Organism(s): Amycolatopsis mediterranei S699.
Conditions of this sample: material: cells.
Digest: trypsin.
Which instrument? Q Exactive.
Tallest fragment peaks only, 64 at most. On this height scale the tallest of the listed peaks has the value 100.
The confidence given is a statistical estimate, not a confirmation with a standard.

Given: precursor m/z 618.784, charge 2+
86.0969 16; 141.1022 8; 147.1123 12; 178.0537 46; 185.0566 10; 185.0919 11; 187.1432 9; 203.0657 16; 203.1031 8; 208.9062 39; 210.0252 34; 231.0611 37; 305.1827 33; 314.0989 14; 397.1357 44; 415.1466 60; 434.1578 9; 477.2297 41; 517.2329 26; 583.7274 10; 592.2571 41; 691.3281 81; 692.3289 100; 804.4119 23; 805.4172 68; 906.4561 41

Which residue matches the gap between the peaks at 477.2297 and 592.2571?
The gap comes to 115.0274. The residue that fits is aspartate (D), residue mass 115.0269.

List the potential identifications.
{"DDTTIVDGDGTK": "99%"}

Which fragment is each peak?
y7 at 691.3281; b4-H2O at 415.1466; y6 at 592.2571; y5 at 477.2297; b2 at 231.0611; y3 at 305.1827; y8 at 804.4119; imm(L/I) at 86.0969; a2 at 203.0657; b3-H2O at 314.0989; y1 at 147.1123; internal TT-H2O at 185.0919; internal TT at 203.1031

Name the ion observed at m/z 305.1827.
What appears at m/z 305.1827 is y3, namely the last 3 residues (GTK), charge 1+.

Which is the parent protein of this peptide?
Chaperonin GroEL (groEL, A0A9R0U687), residues 326 to 337.